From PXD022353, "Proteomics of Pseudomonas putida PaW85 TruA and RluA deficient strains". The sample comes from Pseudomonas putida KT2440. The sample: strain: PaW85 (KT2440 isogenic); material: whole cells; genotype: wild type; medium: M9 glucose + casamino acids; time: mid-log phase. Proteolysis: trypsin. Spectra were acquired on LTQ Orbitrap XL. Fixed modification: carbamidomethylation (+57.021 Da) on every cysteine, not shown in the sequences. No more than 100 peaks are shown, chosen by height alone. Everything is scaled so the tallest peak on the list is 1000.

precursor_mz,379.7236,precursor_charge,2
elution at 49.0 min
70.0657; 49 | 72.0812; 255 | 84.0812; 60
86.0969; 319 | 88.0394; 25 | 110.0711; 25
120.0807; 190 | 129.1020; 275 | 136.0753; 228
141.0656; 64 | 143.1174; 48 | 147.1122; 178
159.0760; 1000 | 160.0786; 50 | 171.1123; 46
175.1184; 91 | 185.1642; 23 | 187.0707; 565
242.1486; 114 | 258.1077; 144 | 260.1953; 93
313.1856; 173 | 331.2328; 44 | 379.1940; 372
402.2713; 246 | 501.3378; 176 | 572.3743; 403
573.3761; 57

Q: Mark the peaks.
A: 159.0760 (a2) | 187.0707 (b2) | 572.3743 (y6) | 86.0969 (Imm-L/I) | 129.1020 (y1-H2O) | 72.0812 (Imm-V) | 402.2713 (y4) | 147.1122 (y1) | 501.3378 (y5) | 313.1856 (int AAVA) | 258.1077 (b3) | 242.1486 (int AAV) | 260.1953 (y2) | 84.0812 (Imm-K-NH3) | 573.3761 (y6+i) | 160.0786 (a2+i) | 143.1174 (int AV-CO) | 171.1123 (int AV) | 331.2328 (y3) | 88.0394 (a1)

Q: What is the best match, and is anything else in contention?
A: DAAVAAIK [confident]

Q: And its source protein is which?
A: SPOR domain-containing protein (PP_5077, Q88CV3), residues 495 to 502.